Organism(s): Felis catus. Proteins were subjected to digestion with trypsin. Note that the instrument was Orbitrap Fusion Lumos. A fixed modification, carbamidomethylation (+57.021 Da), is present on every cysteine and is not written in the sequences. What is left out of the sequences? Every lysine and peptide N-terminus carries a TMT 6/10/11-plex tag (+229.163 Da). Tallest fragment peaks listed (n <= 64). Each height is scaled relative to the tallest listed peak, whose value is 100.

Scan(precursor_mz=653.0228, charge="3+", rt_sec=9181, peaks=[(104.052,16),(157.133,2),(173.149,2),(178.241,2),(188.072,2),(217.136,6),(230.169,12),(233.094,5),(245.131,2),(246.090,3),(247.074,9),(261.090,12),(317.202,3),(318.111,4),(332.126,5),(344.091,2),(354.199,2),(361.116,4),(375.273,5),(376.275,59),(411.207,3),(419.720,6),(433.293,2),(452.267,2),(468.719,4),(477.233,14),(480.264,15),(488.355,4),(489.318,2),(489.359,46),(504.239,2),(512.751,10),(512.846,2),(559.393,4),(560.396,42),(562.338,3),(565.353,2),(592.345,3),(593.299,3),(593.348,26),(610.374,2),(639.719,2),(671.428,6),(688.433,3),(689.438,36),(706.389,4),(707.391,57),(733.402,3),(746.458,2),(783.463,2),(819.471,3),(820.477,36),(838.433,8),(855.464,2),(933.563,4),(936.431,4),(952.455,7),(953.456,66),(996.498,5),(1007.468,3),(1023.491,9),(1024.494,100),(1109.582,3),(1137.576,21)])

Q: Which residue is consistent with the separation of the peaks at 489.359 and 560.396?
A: For a gap of 71.037, the match is alanine (A), with residue mass 71.037.

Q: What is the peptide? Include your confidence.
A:
1) SYLNMDAIMEAIK - confident

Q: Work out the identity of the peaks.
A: 104.05 = immonium M; 217.14 = int. IM-CO; 230.17 = intact tag; 233.09 = int. ME-CO; 245.13 = int. IM; 246.09 = int. NM; 247.07 = int. MD; 261.09 = int. ME; 317.20 = b1+; 318.11 = int. MDA; 332.13 = int. MEA; 361.12 = int. NMD; 376.28 = y1+; 452.27 = a2+; 480.26 = b2+; 489.36 = y2+; 560.40 = y3+; 565.35 = a3+; 593.35 = b3+; 671.43 = y4-H2O+; 689.44 = y4+; 707.39 = b4+; 820.48 = y5+; 838.43 = b5+; 933.56 = y6+; 936.43 = b6-NH3+; 953.46 = b6+; 996.50 = a7+; 1007.47 = b7-NH3+; 1024.49 = b7+; 1109.58 = a8+; 1137.58 = b8+